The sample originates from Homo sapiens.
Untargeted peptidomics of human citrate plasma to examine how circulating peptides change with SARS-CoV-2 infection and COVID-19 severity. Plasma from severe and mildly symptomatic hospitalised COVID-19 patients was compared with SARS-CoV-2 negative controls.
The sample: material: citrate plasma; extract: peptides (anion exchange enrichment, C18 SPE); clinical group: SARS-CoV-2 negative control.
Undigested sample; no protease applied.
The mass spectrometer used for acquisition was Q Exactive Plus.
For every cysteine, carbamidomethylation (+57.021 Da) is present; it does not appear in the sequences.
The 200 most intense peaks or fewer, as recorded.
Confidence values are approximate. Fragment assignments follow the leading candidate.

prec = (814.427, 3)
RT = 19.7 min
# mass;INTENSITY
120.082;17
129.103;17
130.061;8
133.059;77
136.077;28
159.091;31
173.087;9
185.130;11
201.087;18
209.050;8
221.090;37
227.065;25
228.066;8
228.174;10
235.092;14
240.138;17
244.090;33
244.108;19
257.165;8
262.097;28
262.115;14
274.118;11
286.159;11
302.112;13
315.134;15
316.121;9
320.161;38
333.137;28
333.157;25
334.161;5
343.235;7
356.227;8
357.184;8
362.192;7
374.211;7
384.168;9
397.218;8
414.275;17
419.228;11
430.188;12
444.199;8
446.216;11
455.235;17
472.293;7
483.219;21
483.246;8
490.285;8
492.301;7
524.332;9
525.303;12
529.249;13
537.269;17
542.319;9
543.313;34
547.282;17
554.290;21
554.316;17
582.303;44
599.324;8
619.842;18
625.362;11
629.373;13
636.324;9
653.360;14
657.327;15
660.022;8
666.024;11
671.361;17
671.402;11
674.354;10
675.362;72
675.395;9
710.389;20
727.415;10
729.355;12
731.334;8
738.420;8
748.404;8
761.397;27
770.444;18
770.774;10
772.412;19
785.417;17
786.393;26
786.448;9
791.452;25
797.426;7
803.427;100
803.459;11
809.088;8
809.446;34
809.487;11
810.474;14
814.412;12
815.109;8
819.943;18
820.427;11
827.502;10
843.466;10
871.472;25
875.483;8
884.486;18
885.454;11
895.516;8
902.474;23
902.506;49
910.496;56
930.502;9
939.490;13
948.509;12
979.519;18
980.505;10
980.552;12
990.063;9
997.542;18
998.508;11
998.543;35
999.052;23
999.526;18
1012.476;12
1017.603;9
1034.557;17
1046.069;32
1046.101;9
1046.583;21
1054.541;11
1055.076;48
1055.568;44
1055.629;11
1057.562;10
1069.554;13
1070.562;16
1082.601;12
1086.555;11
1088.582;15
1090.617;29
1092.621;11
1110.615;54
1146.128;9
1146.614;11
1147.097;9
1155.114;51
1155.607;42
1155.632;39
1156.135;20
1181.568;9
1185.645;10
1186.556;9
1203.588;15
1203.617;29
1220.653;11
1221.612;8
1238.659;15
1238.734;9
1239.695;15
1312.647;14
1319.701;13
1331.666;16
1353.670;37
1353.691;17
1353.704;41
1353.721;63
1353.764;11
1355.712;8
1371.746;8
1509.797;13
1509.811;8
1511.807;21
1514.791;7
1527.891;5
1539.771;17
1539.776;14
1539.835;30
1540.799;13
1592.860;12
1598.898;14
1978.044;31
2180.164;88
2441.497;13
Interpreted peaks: 133.06 y1 +N | 333.14 y3 +AE | 446.22 y4 +I | 547.28 y5 +T | 675.36 y6 +K | 803.43 y7 +Q | 902.51 y8 +V | 1088.58 y9 +W | 1203.59 y10 +D | 1331.67 y11 +Q | 930.50 y16++ | 221.09 b2 +YG | 320.16 b3 +V | 483.22 b4 +Y | 582.30 b5 +V | 710.39 b6 +K | 809.45 b7 +V | 910.50 b8 +T | 997.54 b9 +S | 1110.62 b10 +I | 1238.66 b11 +Q | 619.84 b11++ | 1353.70 b12 +D | 1539.78 b13 +W | 819.94 b14++ +V | 998.54 b17++ +QKT | 1055.08 b18++ +I | 2180.16 b19 +A | 1155.11 b20++ +E | 244.09 y2-H2O | 315.13 y3-H2O | 785.42 y7-H2O | 786.39 y7-NH3 | 884.49 y8-H2O | 885.45 y8-NH3 | 1070.56 y9-H2O | 1186.56 y10-NH3 | 657.33 y11-H2O++ | 791.45 b7-H2O | 979.52 b9-H2O | 980.51 b9-NH3 | 1092.62 b10-H2O | 1220.65 b11-H2O | 761.40 b13-H2O++ | 939.49 b16-NH3++ | 1978.04 b17-H2O | 1046.07 b18-H2O++ | 1146.13 b20-H2O++ | 1146.61 b20-NH3++ | 185.13 internal IA | 201.09 internal AE | 274.12 internal DW-CO | 302.11 internal DW | 343.24 internal KTI | 356.23 internal VQK | 419.23 internal GVYV | 136.08 imm(Y) | 159.09 imm(W) | 999.05 b17++ 13C | 1155.61 b20++ 13C
Proposed sequence: YGVYVKVTSIQDWVQKTIAEN (firm)
PTMs: none | Theoretical neutral mass: 2440.2638 Da | Share of listed intensity explained: 50% | Cleavages seen: 19 of 20 | Taxon: Homo sapiens | Observed mass: 2440.259 Da | Residues the ladder does not order: Y1-G2